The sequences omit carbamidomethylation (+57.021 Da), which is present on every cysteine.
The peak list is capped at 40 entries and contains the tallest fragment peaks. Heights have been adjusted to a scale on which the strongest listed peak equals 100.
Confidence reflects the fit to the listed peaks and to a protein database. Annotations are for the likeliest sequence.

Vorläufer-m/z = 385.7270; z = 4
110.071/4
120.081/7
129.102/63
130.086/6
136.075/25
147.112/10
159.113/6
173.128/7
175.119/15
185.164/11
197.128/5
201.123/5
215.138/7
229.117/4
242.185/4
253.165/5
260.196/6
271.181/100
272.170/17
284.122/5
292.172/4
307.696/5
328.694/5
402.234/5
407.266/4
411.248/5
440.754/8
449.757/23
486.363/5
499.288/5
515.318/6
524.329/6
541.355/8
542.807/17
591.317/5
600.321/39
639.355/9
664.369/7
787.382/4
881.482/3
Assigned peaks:
- y1, 175.119
- y2, 272.170
- y4, 541.355
- y4^2+, 271.181
- y5^2+, 328.694
- y7^2+, 449.757
- y8^2+, 499.288
- y9^2+, 542.807
- y10^2+, 600.321
- y11^2+, 664.369
- y3-NH3, 411.248
- y4-NH3, 524.329
- y5-NH3, 639.355
- y7-NH3, 881.482
- y7-H2O^2+, 440.754
- y10-H2O^2+, 591.317
- a2, 185.164
- int. VE-CO, 201.123
- int. VE, 229.117
- int. LK, 242.185
Call: VLKDSVELDLRPR (0.99)
Mods: none | Chemical formula: C67H118N20O21 | Precursor mass error: +0.6 ppm | Share of listed intensity explained: 61% | Backbone bonds with an ion: 9 of 12 | Order not shown by the fragments: V1-L2, E7-L8, L10-R11

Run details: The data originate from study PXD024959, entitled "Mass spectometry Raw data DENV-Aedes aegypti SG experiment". The study's record names Aedes aegypti and Dengue virus. Cleavage enzyme: trypsin.